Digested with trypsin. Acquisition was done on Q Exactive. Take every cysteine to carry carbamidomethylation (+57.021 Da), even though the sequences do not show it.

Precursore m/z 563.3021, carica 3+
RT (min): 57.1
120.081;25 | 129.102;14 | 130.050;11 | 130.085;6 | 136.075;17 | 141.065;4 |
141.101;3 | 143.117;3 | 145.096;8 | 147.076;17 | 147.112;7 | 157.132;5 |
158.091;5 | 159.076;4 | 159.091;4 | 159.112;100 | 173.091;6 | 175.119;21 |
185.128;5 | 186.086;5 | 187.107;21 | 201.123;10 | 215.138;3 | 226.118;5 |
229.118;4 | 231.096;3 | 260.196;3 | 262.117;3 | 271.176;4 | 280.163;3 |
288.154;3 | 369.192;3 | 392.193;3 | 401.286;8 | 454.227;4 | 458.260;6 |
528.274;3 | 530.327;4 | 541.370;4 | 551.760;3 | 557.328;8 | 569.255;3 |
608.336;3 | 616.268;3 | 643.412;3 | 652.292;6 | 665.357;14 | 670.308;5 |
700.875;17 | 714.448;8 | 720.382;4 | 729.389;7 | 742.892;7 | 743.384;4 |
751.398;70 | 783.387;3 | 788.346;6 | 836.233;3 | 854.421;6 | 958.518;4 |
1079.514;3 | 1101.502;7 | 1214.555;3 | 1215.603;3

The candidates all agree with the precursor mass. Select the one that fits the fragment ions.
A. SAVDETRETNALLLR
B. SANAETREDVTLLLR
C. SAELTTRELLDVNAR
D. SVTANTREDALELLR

(D)
Matched b and y ions by option: 3 for A, 3 for B, 2 for C and 12 for D.

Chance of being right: 0.99
Ion assignments: 175.119 (y1), 401.286 (y3), 530.327 (y4), 643.412 (y5), 714.448 (y6), 958.518 (y8), 608.336 (y10²⁺), 665.357 (y11²⁺), 700.875 (y12²⁺), 751.398 (y13²⁺), 187.107 (b2), 288.154 (b3), 158.091 (y1-NH3), 271.176 (y2-NH3), 742.892 (y13-NH3²⁺), 159.112 (a2), 145.096 (int(TA-CO)), 157.132 (int(AL-CO)), 173.091 (int(TA)), 185.128 (int(AL)), 186.086 (int(AN)), 201.123 (int(VT))